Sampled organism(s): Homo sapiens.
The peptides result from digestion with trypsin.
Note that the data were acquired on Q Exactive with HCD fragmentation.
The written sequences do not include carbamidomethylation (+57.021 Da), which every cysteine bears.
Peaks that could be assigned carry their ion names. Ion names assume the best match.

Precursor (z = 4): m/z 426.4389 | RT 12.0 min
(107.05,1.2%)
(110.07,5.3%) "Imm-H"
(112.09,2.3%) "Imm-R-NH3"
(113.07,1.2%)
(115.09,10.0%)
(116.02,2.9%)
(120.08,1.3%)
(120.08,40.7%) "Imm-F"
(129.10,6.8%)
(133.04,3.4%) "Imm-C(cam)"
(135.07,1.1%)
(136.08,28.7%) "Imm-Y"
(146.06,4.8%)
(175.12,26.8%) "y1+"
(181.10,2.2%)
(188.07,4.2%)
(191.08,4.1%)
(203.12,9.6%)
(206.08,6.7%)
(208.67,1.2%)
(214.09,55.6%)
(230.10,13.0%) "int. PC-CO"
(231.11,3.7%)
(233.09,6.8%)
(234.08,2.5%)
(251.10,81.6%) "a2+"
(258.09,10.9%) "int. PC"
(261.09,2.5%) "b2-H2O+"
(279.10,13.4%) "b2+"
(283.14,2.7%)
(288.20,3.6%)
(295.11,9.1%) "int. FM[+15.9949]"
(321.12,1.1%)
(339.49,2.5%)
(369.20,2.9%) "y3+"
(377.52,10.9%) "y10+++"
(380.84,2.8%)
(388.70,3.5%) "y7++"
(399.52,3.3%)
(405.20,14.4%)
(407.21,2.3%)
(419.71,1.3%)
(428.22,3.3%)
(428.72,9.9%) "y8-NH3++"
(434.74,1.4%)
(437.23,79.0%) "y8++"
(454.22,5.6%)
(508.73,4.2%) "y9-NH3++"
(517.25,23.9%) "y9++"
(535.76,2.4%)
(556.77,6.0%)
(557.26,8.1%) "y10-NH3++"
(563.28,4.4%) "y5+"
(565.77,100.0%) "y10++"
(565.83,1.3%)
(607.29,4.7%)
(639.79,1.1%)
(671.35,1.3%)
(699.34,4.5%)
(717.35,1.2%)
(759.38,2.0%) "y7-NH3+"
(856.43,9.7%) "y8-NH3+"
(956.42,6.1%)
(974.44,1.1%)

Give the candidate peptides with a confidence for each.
{"DYFM[+15.9949]PCPGRGHGHR": "99%"}

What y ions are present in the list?
y1, y3, y5, y7, y8, y9 and y10.

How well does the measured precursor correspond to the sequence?
Taking 426.4386 as the calculated m/z, the error equals +0.7 ppm.

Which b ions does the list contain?
b2.